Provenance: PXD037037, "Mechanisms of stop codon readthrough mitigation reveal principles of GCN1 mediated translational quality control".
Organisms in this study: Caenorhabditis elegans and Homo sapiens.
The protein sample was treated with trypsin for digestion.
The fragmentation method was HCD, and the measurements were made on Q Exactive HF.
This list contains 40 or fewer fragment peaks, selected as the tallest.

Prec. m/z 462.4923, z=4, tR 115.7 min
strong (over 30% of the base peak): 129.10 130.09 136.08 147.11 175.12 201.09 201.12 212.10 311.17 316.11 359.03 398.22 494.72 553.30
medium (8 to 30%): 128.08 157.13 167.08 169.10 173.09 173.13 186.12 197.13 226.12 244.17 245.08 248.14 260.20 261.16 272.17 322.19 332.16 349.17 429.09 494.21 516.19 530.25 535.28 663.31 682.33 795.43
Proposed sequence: AEDEALIPNVLFHHNK, 0.99
Elemental formula: C83H127N23O25 | Error: +1.5 ppm | Intensity explained: 43% | Cleavages seen: 9 of 15 | Organism: Caenorhabditis elegans | Order not fixed by the main ion series: A1-E2, E4-A5, P8-V10, L11-F12
Marked peaks:
- y1-H2O, 129.10
- y1-NH3, 130.09
- y1, 147.11
- a2, 173.09
- b2, 201.09
- y2, 261.16
- internal PNV, 311.17
- b3, 316.11
- y3, 398.22
- b5, 516.19
- y4, 535.28
- y9++, 553.30
- y6, 795.43